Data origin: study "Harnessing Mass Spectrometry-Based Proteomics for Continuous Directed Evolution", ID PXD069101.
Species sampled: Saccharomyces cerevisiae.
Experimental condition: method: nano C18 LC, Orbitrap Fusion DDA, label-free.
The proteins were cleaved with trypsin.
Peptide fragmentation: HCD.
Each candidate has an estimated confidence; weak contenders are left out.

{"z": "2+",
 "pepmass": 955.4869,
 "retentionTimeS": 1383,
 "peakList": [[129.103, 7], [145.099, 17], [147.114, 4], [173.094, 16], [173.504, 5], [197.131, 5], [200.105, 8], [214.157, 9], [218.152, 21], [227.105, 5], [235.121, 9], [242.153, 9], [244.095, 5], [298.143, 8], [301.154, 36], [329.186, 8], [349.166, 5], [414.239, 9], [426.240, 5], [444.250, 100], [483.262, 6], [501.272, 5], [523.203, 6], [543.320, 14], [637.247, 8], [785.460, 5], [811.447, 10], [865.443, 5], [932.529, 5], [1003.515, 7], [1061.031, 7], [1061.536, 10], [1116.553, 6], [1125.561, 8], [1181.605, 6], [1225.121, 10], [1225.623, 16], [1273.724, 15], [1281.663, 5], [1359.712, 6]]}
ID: (+42.01)-MDPHNPIVLDQGTGFVK
Chance of being right: 90%
Chemical formula: C85H132N22O26S; Calculated monoisotopic mass: 1908.9404 Da; Share of listed intensity explained: 11%; Bond coverage: 4 of 16; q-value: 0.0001; Protein match: Actin-related protein 2 (ARP2, P32381); Protein's organism: Saccharomyces cerevisiae; Residues whose order the peaks leave open: M1-D2, P3-H4, P6-V16
Annotation: 147.114: y1+, 1273.724: y12+, 811.447: y15++, 523.203: b4+, 637.247: b5+, 129.103: y1-H2O+